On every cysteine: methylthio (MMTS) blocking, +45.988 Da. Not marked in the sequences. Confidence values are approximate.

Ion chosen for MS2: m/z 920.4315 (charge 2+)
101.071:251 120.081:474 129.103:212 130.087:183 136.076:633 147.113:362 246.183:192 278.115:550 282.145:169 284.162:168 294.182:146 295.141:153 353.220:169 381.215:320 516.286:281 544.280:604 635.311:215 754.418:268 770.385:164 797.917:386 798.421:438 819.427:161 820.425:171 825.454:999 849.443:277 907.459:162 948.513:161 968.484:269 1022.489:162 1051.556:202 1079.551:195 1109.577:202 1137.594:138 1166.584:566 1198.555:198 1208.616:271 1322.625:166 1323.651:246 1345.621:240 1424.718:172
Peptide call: YNIQNWDSPEALDFK 90%
Modifications: none | Precursor mass error: +0.5 ppm | Matched intensity: 26% | Cleavages seen: 4 of 14 | Source protein: Nicotinamide riboside kinase (NRK1, P53915) | Location: 54-68 | Precursor neutral mass: 1838.848 Da | Order not fixed by the main ion series: Y1-N2, I3-S8, P9-D13
Explained peaks:
- y1, 147.113
- y2, 294.182
- y7, 819.427
- b2, 278.115
- y1-H2O, 129.103
- y1-NH3, 130.087
- imm(Q), 101.071
- imm(F), 120.081
- imm(Y), 136.076

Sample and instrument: Organism of origin: Saccharomyces cerevisiae. The sample: material: mitochondria; method: Orbitrap Exploris 480, DDA positive mode. Protein digestion was performed with trypsin.